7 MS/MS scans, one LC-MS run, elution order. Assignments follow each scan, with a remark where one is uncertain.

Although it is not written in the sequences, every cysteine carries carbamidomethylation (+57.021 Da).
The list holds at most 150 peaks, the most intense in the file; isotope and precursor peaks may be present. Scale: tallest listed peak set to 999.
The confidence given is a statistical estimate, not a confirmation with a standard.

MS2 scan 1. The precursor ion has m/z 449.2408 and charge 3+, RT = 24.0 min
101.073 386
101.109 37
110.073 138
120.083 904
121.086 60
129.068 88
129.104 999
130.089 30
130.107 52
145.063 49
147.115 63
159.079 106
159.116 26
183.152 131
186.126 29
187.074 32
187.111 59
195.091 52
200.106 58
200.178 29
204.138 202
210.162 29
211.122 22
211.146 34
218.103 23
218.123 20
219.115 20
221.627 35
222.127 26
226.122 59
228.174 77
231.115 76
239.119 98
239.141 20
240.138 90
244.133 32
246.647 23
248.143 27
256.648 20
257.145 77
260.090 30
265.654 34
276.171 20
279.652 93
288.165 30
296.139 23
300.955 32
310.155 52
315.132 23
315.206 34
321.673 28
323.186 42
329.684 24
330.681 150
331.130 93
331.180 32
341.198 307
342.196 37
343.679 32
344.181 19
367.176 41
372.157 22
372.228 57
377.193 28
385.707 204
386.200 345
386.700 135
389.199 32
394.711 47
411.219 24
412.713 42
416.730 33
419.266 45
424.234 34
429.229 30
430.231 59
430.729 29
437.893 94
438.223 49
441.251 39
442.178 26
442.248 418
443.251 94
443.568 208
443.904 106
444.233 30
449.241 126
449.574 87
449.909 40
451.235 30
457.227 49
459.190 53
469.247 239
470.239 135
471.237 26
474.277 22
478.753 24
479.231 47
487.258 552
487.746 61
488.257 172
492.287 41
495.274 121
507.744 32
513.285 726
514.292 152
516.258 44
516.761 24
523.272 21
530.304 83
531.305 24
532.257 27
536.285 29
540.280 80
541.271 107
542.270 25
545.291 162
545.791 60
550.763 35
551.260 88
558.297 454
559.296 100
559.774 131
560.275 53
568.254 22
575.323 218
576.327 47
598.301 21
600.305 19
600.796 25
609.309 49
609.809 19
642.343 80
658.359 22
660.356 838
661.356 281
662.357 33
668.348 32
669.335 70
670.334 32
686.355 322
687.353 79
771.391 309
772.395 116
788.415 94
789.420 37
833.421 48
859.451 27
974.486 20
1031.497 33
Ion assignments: 129.10 -> y1-H2O, 120.08 -> immonium F, 660.36 -> y6, 513.29 -> y5, 487.26 -> b5, 558.30 -> b6, 442.25 -> y4, 101.07 -> immonium Q, 386.20 -> y7-NH3 2+, 686.36 -> b7, 771.39 -> y7-NH3, 341.20 -> y3, 661.36 -> y6 iso1, 469.25 -> b5-H2O, 443.57 -> precursor-NH3 3+, 385.71 -> y7-H2O 2+, 204.14 -> y2, 488.26 -> b5 iso1, 514.29 -> y5 iso1, 330.68 -> y6 2+, 110.07 -> immonium H, 386.70 -> y7-NH3 2+ iso1, 559.77 -> y11 2+, 449.24 -> precursor 3+, 495.27 -> y5-H2O, 772.40 -> y7-NH3 iso1, 541.27 -> b6-NH3, 443.90 -> precursor-NH3 3+ iso1, 159.08 -> internal N(deam)A-CO, 559.30 -> b6 iso1, 239.12 -> internal TH, 788.42 -> y7, 443.25 -> y4 iso1, 279.65 -> b6 2+, 331.13 -> internal SGN(deam)A, 551.26 -> y11-NH3 2+, 449.57 -> precursor 3+ iso1, 530.30 -> a6, 642.34 -> y6-H2O, 540.28 -> b6-H2O, 687.35 -> b7 iso1, 257.15 -> y5 2+, 228.17 -> b2, 669.34 -> b7-NH3, 147.12 -> y1, 487.75 -> y9 2+, 121.09 -> immonium F iso1, 430.23 -> y8 2+, 187.11 -> y2-NH3, 200.11 -> internal AQ, 372.23 -> b4, 560.28 -> y11 2+ iso1, 310.16 -> internal ATH, 130.11 -> y1-H2O iso1, 195.09 -> internal HG, 457.23 -> internal FATH, 609.31 -> y12 2+, 145.06 -> internal SG, 833.42 -> b8, 394.71 -> y7 2+, 479.23 -> y9-NH3 2+, 516.26 -> y10 2+, 323.19 -> y3-H2O, 367.18 -> internal ATHG, 449.91 -> precursor 3+ iso2, 789.42 -> y7 iso1, 101.11 -> a1, 221.63 -> y4 2+, 550.76 -> y11-H2O 2+, 315.21 -> b3, 424.23 -> y4-H2O, 211.15 -> b2-NH3, 662.36 -> y6 iso2, 1031.50 -> y10, 187.07 -> internal N(deam)A, 343.68 -> b7 2+, 244.13 -> b5 2+, 670.33 -> b7-NH3 iso1, 331.18 -> y6 2+ iso1, 507.74 -> y10-NH3 2+, 668.35 -> b7-H2O, 130.09 -> y1-NH3, 260.09 -> internal SGN(deam), 200.18 -> a2, 186.13 -> y2-H2O, 210.16 -> b2-H2O, 430.73 -> y8 2+ iso1, 321.67 -> y6-H2O 2+, 859.45 -> y8, 248.14 -> y5-H2O 2+, 542.27 -> b6-NH3 iso1, 600.80 -> y12-NH3 2+, 531.31 -> a6 iso1, 516.76 -> y10 2+ iso1, 296.14 -> internal THG, 315.13 -> internal N(deam)AQ, 372.16 -> internal GN(deam)AQ, 658.36 -> a7, 211.12 -> internal TH-CO, 974.49 -> y9, 219.12 -> internal FA, 344.18 -> b7 2+ iso1, 600.31 -> b12 2+, 609.81 -> y12 2+ iso1
Candidate sequences:
  KVSGN(deam)AQFATHGK: 99%
Chemical formula: C58H92N18O19; Bonds covered: 12 of 12

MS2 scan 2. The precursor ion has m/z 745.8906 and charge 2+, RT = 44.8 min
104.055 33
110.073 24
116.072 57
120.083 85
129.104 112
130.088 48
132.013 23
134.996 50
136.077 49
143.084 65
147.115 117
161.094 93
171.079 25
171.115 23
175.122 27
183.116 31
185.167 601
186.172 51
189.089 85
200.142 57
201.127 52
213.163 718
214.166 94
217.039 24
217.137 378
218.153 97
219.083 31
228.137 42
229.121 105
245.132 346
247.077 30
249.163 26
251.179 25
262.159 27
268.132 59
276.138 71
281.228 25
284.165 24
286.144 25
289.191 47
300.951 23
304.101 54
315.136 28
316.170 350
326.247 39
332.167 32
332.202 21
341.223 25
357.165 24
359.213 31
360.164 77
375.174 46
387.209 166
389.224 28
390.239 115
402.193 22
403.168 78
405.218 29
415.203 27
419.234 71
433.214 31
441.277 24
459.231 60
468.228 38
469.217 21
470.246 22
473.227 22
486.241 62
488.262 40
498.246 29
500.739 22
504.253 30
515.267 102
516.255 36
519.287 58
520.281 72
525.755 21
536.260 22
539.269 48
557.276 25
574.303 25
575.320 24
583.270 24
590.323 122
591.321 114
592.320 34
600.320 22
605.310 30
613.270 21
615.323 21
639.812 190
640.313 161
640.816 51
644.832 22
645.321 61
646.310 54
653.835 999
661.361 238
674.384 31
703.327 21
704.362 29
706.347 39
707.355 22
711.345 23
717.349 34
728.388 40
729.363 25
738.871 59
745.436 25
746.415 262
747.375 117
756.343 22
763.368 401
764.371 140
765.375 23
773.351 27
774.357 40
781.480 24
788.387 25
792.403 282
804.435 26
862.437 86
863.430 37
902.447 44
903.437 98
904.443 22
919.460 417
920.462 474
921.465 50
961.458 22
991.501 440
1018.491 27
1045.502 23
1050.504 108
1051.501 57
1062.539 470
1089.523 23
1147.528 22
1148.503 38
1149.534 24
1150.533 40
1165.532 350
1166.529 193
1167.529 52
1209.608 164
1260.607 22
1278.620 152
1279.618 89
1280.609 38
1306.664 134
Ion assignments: 213.16 -> b2, 185.17 -> a2, 920.46 -> y10 iso1, 919.46 -> y10, 763.37 -> y8, 1165.53 -> y12, 1166.53 -> y12 iso1, 639.81 -> y13 2+, 640.31 -> y13 2+ iso1, 1278.62 -> y13, 764.37 -> y8 iso1, 147.12 -> y1, 129.10 -> y1-H2O, 1050.50 -> y11, 218.15 -> y2, 214.17 -> b2 iso1, 1279.62 -> y13 iso1, 862.44 -> y9, 403.17 -> internal N(deam)MGV, 360.16 -> internal IN(deam)M, 520.28 -> y5, 419.23 -> y4, 459.23 -> internal VIN(deam)M, 1051.50 -> y11 iso1, 200.14 -> y2-H2O, 304.10 -> internal N(deam)MG, 201.13 -> y2-NH3, 1167.53 -> y12 iso2, 640.82 -> y13 2+ iso2, 186.17 -> a2 iso1, 921.47 -> y10 iso2, 130.09 -> y1-NH3, 706.35 -> y7, 326.25 -> b3, 1148.50 -> y12-NH3, 104.06 -> immonium M, 583.27 -> y12 2+, 441.28 -> b4, 765.38 -> y8 iso2, 1147.53 -> y12-H2O, 1260.61 -> y13-H2O, 707.36 -> y7 iso1, 525.76 -> y11 2+
Candidate sequences:
  IVIN(deam)MGVGDATSNAK: 99%
Chemical formula: C62H107N17O23S; Bonds covered: 11 of 14

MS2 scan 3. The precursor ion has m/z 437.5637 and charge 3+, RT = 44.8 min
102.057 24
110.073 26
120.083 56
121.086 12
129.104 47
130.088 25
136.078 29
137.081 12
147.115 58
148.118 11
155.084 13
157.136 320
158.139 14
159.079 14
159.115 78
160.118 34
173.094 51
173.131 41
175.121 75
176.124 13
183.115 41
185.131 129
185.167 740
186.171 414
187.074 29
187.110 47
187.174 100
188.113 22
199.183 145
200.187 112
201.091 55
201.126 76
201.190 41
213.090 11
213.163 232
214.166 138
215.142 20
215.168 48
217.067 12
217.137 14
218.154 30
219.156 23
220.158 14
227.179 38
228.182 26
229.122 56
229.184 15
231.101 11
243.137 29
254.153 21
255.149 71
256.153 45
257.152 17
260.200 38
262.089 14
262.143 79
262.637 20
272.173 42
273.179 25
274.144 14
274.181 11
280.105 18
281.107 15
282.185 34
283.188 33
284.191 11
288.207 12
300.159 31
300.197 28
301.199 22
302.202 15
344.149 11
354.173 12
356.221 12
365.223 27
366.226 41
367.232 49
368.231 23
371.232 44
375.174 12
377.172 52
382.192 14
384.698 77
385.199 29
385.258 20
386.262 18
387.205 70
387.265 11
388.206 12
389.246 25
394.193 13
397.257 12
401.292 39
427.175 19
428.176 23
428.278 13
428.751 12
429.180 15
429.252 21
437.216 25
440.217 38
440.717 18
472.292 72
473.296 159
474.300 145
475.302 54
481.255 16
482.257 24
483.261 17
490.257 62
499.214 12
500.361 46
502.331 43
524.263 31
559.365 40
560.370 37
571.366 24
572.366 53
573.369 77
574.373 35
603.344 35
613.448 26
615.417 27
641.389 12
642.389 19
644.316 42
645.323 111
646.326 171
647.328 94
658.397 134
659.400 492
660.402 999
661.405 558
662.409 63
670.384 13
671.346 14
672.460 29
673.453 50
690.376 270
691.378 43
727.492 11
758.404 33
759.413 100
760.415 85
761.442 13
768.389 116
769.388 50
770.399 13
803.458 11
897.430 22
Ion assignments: 768.39 -> y6, 384.70 -> y6 2+, 201.13 -> a2, 175.12 -> y1, 387.21 -> y3, 120.08 -> immonium F, 229.12 -> b2, 769.39 -> y6 iso1, 440.22 -> y7-H2O 2+, 524.26 -> y4, 300.16 -> b3, 385.20 -> y6 2+ iso1, 110.07 -> immonium H, 102.06 -> immonium E, 897.43 -> y7, 262.64 -> y4 2+, 440.72 -> y7-H2O 2+ iso1, 176.12 -> y1 iso1, 121.09 -> immonium F iso1, 388.21 -> y3 iso1
Candidate sequences:
  LDALEPFHPDR via the M+1 peak: 75%

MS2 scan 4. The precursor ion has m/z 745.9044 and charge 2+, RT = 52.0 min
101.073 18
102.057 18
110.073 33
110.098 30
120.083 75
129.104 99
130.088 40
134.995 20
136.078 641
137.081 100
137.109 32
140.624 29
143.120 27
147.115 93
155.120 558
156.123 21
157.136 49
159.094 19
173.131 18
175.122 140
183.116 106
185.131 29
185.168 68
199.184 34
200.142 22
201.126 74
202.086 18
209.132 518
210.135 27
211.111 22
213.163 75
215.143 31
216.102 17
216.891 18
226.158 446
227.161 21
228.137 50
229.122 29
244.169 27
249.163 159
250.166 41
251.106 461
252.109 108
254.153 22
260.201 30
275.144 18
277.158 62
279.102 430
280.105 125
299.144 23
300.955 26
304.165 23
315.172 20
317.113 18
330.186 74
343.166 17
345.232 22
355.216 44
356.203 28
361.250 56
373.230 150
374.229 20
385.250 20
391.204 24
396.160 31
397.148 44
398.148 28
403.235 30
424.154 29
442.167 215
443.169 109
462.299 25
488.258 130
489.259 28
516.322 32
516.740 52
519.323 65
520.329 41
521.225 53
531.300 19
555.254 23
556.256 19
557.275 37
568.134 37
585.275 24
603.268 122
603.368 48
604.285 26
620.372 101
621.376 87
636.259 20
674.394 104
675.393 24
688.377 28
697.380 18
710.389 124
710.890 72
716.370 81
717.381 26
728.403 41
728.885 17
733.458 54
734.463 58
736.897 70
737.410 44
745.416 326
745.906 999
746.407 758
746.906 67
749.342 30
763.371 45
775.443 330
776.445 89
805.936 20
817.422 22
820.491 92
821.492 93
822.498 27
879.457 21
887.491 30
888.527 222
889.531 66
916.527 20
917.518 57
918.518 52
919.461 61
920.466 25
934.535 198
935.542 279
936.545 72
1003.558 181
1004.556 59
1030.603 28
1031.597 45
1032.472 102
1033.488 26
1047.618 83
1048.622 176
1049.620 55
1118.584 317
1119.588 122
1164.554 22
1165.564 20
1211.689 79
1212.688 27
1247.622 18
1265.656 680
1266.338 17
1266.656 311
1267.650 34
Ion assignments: 745.91 -> precursor 2+, 746.41 -> precursor 2+ iso1, 1265.66 -> y11, 209.13 -> b2-NH3, 226.16 -> b2, 775.44 -> y7, 1118.58 -> y10, 1266.66 -> y11 iso1, 888.53 -> y8, 1003.56 -> y9, 373.23 -> b3, 175.12 -> y1, 488.26 -> b4, 1119.59 -> y10 iso1, 674.39 -> y6, 776.45 -> y7 iso1, 716.37 -> b6, 120.08 -> immonium F, 736.90 -> precursor-H2O 2+, 746.91 -> precursor 2+ iso2, 889.53 -> y8 iso1, 1004.56 -> y9 iso1, 355.22 -> b3-H2O, 1267.65 -> y11 iso2, 516.32 -> y4, 403.24 -> y3, 688.38 -> y12-H2O 2+, 356.20 -> b3-NH3, 489.26 -> b4 iso1, 210.14 -> b2-NH3 iso1, 675.39 -> y6 iso1, 391.20 -> internal KFD, 585.28 -> b5-H2O, 304.17 -> y2, 817.42 -> b7, 345.23 -> a3, 227.16 -> b2 iso1, 374.23 -> b3 iso1, 697.38 -> y12 2+, 102.06 -> immonium E
Candidate sequences:
  (+26)-AKFDDITASLVER: 80%

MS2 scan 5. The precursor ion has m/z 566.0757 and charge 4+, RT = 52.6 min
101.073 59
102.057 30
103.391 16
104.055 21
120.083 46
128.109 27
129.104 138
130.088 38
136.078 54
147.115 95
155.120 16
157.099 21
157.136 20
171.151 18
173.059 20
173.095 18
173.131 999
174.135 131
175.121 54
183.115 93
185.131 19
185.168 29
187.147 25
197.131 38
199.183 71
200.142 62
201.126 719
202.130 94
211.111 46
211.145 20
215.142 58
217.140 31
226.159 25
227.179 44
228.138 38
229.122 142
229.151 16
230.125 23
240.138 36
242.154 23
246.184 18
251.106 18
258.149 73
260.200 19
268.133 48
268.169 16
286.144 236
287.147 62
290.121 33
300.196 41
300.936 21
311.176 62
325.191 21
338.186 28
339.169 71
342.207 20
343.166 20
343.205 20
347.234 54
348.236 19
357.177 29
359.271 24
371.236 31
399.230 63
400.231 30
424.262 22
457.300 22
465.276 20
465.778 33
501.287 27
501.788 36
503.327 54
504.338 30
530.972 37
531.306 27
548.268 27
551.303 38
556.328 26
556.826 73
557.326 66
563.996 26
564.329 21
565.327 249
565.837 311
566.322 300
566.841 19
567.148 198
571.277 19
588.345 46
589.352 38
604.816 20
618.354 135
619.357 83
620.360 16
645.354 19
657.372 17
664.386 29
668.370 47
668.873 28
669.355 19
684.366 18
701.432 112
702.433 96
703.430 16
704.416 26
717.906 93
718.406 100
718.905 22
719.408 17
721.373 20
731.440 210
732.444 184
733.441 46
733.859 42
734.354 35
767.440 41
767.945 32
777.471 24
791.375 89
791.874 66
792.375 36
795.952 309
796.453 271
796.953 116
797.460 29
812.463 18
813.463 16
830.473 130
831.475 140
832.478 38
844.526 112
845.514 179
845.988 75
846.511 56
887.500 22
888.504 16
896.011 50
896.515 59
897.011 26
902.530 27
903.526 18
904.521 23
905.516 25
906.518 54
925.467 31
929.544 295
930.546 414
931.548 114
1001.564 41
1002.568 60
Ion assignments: 201.13 -> a2, 795.95 -> y14 2+, 796.45 -> y14 2+ iso1, 286.14 -> b3, 229.12 -> b2, 796.95 -> y14 2+ iso2, 718.41 -> y12 2+ iso1, 202.13 -> a2 iso1, 717.91 -> y12 2+, 258.15 -> a3, 339.17 -> b4-H2O, 287.15 -> b3 iso1, 896.52 -> y16 2+ iso1, 175.12 -> y1, 896.01 -> y16 2+, 268.13 -> b3-H2O, 668.37 -> y11 2+, 211.11 -> b2-H2O, 120.08 -> immonium F, 767.44 -> y13 2+, 300.20 -> internal VVT, 228.14 -> internal VGA, 530.97 -> y14 3+, 767.95 -> y13 2+ iso1, 371.24 -> internal LTVG, 102.06 -> a1, 357.18 -> b4, 797.46 -> y14 2+ iso3, 668.87 -> y11 2+ iso1, 531.31 -> y14 3+ iso1, 564.00 -> y15 3+, 897.01 -> y16 2+ iso2, 230.13 -> b2 iso1, 242.15 -> internal GAL, 887.50 -> y16-NH3 2+, 718.91 -> y12 2+ iso2, 564.33 -> y15 3+ iso1, 343.21 -> internal GALT, 719.41 -> y12 2+ iso3, 229.15 -> y4 2+
Candidate sequences:
  EVGALTVGVVTRPFTFEGPKR via the M+1 peak: 99%
Chemical formula: C103H166N28O29; Bonds covered: 11 of 20

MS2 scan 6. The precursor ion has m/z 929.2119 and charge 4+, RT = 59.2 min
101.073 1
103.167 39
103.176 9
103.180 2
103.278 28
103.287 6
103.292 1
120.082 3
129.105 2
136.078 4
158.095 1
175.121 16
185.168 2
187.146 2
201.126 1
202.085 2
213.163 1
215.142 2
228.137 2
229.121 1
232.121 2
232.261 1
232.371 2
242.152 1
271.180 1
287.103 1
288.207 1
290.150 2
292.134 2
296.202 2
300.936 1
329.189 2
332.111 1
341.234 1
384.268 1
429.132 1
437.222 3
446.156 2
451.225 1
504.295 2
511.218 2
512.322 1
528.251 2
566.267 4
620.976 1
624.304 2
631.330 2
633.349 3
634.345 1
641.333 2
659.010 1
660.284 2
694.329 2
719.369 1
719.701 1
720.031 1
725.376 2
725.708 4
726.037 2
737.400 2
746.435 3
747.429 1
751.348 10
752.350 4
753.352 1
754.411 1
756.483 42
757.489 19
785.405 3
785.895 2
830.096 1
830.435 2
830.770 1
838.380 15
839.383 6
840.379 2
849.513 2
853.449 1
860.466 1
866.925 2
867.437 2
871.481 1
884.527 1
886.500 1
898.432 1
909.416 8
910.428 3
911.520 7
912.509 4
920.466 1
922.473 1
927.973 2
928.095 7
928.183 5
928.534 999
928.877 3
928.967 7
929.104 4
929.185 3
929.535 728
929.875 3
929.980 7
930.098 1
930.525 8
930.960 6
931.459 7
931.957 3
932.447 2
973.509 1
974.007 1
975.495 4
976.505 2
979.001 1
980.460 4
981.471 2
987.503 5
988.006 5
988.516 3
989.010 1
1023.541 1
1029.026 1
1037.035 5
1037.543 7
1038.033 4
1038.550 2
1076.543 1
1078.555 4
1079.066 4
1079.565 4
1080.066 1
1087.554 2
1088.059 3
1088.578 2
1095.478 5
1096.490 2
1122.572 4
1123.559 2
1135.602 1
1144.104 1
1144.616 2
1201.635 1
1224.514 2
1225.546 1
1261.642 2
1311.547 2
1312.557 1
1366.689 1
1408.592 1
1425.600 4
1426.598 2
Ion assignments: 175.12 -> y1, 838.38 -> y7, 751.35 -> y6, 909.42 -> y8, 931.46 -> b15 2+ iso1, 1037.54 -> b17 2+ iso1, 930.96 -> b15 2+, 839.38 -> y7 iso1, 988.01 -> b16 2+ iso1, 1095.48 -> y10, 987.50 -> b16 2+, 1037.04 -> b17 2+, 980.46 -> y9, 136.08 -> immonium Y, 1078.56 -> b18-H2O 2+, 1122.57 -> b9, 752.35 -> y6 iso1, 566.27 -> y4, 725.71 -> b18 3+ iso1, 1425.60 -> y13, 975.50 -> b8, 746.44 -> b6, 988.52 -> b16 2+ iso2, 437.22 -> y3, 931.96 -> b15 2+ iso2, 120.08 -> immonium F, 633.35 -> b5, 1088.06 -> b18 2+ iso1, 785.41 -> b13 2+, 1096.49 -> y10 iso1, 981.47 -> y9 iso1, 725.38 -> b18 3+, 1311.55 -> y12, 1087.55 -> b18 2+, 1426.60 -> y13 iso1, 446.16 -> internal NSED, 290.15 -> y2, 1144.62 -> b19 2+ iso1, 1224.51 -> y11, 976.51 -> b8 iso1, 726.04 -> b18 3+ iso2, 694.33 -> y5, 866.93 -> b14 2+, 830.44 -> b21 3+ iso1, 504.30 -> b4, 840.38 -> y7 iso2, 341.23 -> b3, 860.47 -> b7, 1135.60 -> b19-NH3 2+, 1312.56 -> y12 iso1, 101.07 -> immonium Q, 332.11 -> internal SED, 1144.10 -> b19 2+, 830.10 -> b21 3+, 979.00 -> b16-NH3 2+, 1366.69 -> b23 2+, 989.01 -> b16 2+ iso3, 830.77 -> b21 3+ iso2, 753.35 -> y6 iso2, 158.10 -> y1-NH3, 1408.59 -> y13-NH3, 620.98 -> b15 3+
Candidate sequences:
  RLAYEINDFKDGFYQLVTINSEDAASGQEFDR via the M+2 peak: 99%
Chemical formula: C164H243N43O56; Bonds covered: 26 of 31

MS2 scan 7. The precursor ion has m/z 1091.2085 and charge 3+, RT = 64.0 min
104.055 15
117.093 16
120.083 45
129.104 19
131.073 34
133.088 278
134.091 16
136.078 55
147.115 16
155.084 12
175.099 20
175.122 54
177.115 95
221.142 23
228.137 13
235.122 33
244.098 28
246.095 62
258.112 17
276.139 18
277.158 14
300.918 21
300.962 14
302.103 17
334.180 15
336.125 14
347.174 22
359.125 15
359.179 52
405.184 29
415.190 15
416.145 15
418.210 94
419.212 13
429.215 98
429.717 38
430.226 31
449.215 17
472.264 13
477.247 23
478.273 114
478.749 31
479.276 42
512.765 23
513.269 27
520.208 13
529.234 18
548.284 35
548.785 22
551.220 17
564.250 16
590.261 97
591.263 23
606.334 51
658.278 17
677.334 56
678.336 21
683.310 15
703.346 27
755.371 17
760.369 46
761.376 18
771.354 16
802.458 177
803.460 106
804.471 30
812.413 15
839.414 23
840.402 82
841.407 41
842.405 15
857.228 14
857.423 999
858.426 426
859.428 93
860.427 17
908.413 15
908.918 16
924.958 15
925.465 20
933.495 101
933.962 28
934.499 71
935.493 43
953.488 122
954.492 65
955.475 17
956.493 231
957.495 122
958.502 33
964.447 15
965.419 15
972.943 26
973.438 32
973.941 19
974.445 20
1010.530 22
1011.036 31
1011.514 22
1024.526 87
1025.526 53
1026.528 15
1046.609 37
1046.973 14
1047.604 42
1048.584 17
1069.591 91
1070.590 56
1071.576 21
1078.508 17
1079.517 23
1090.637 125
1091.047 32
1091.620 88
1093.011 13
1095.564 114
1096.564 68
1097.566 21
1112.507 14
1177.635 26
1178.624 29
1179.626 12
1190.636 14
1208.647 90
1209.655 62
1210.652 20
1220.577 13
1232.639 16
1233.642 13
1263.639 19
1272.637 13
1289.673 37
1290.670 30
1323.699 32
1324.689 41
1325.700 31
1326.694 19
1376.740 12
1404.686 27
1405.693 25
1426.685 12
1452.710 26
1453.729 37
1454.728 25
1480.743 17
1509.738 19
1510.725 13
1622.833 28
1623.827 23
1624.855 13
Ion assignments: 857.42 -> y9, 858.43 -> y9 iso1, 956.49 -> y10, 953.49 -> b8, 957.50 -> y10 iso1, 1095.56 -> b10, 429.22 -> y9 2+, 590.26 -> y6, 418.21 -> y4, 859.43 -> y9 iso2, 1069.59 -> y11, 1208.65 -> b11, 1024.53 -> b9, 840.40 -> b7, 1096.56 -> b10 iso1, 954.49 -> b8 iso1, 1209.66 -> b11 iso1, 1070.59 -> y11 iso1, 677.33 -> b6, 136.08 -> immonium Y, 175.12 -> y1, 1025.53 -> b9 iso1, 760.37 -> y8, 841.41 -> b7 iso1, 429.72 -> y9 2+ iso1, 1289.67 -> y13, 548.28 -> b10 2+, 235.12 -> b2, 958.50 -> y10 iso2, 478.75 -> y10 2+, 1290.67 -> y13 iso1, 244.10 -> internal NE, 1622.83 -> b15, 513.27 -> b9 2+ iso1, 1404.69 -> y14, 703.35 -> y7, 1452.71 -> b13, 1405.69 -> y14 iso1, 591.26 -> y6 iso1, 512.77 -> b9 2+, 1079.52 -> y21-NH3 2+, 477.25 -> b8 2+, 839.41 -> y9-H2O, 1623.83 -> b15 iso1, 347.17 -> y3, 548.79 -> b10 2+ iso1, 678.34 -> b6 iso1, 1097.57 -> b10 iso2, 1210.65 -> b11 iso2, 925.47 -> b17-NH3 2+ iso1, 1509.74 -> b14, 761.38 -> y8 iso1, 302.10 -> internal DEG, 755.37 -> b14 2+, 449.22 -> b4, 860.43 -> y9 iso3, 564.25 -> b5, 1232.64 -> y12, 416.15 -> internal NEDG, 1026.53 -> b9 iso2, 924.96 -> b17-NH3 2+, 359.13 -> internal NED, 842.41 -> b7 iso2, 334.18 -> internal GYI, 415.19 -> internal LDEG, 1190.64 -> b11-H2O, 277.16 -> internal IY, 336.13 -> internal DGY, 1272.64 -> y13-NH3, 1233.64 -> y12 iso1, 419.21 -> y4 iso1, 228.14 -> internal LN, 155.08 -> internal PG
Candidate sequences:
  HPDVDIYIAALDEGLNEDGYIVPGLGDAGDR via the M+2 peak: 80%
  HPDVDIYIAALDEGLN(deam)EDGYIVPGLGDAGDR via the M+1 peak: 15%

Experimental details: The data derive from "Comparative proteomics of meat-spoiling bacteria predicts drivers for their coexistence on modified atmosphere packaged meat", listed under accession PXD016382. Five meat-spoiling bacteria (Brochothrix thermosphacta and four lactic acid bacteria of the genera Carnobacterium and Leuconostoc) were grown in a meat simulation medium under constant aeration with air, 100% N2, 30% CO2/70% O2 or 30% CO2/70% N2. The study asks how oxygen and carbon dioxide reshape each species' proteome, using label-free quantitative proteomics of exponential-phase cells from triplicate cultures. The sample: material: bacterial cells; medium: meat simulation medium; time: exponential growth phase. Digestion protease: trypsin. These are HCD spectra acquired on Q Exactive HF-X.